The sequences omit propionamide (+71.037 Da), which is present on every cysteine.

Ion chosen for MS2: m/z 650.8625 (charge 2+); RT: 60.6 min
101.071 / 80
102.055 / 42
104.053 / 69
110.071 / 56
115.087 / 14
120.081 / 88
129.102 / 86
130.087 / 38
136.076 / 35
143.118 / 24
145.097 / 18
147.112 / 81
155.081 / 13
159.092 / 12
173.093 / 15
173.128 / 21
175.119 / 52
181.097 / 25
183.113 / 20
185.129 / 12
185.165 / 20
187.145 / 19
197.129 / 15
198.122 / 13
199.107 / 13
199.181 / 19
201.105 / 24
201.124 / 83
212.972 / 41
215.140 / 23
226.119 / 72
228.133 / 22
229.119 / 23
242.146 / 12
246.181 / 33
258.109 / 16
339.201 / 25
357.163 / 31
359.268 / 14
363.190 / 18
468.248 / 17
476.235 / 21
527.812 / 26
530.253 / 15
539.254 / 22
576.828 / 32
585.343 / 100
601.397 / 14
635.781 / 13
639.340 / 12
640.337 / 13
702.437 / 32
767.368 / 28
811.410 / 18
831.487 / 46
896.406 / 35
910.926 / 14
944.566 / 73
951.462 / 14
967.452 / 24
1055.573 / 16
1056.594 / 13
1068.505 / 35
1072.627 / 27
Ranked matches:
* MPQLETLEIVK: almost certain, 99%
Modified residues: none
Formula: C58H101N13O18S
Precursor mass error: -0.3 ppm
Cleavages seen: 9 of 10
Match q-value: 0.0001
Measured neutral mass: 1299.710 Da
Assignments:
y1	147.112
y2	246.181
y3	359.268
y5	601.397
y6	702.437
y7	831.487
y8	944.566
y9	1072.627
y10^2+	585.343
b3	357.163
y1-H2O	129.102
y1-NH3	130.087
y9-H2O^2+	527.812
y10-NH3^2+	576.828
a2	201.105
int. PQL	339.201
int. PQLE	468.248
Imm-Q	101.071
Imm-E	102.055
Imm-M	104.053

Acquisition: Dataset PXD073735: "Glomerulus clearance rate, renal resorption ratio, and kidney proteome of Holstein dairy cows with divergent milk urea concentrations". Biological source: Bos taurus. Experimental condition: strain: German Holstein; material: kidney cortex and medulla; medium: total mixed ration, 15% crude protein. Proteolysis was carried out with trypsin. MS/MS acquired on Q Exactive HF.